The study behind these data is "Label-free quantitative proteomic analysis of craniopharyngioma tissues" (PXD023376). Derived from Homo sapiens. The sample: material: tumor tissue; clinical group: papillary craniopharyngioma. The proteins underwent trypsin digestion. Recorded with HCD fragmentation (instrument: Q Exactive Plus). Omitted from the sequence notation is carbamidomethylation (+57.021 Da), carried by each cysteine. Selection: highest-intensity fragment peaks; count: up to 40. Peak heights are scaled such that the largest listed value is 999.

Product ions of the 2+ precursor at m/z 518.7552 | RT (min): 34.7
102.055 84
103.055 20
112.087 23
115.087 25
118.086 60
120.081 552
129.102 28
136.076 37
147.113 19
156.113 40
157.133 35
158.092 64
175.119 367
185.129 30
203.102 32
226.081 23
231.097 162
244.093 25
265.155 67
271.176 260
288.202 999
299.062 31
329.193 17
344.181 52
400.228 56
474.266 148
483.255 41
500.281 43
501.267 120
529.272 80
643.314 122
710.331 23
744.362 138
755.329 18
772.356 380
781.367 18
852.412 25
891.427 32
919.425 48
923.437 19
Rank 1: RTAAENEFV - confident
Mods: none
Molecular formula: C44H69N13O16
Bond coverage: 6 of 8
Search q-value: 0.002
Observed mass: 1035.496 Da
Termini: one end was not made by the enzyme
Stretches of unproven order: R1-A3
Peaks accounted for:
| m/z | ion |
|---|---|
| 118.086 | y1 |
| 265.155 | y2 |
| 329.193 | b3 |
| 400.228 | b4 |
| 529.272 | b5 |
| 643.314 | b6 |
| 772.356 | b7 |
| 919.425 | b8 |
| 755.329 | b7-NH3 |
| 744.362 | a7 |
| 891.427 | a8 |
| 102.055 | imm(E) |
| 112.087 | imm(R-NH3) |
| 120.081 | imm(F) |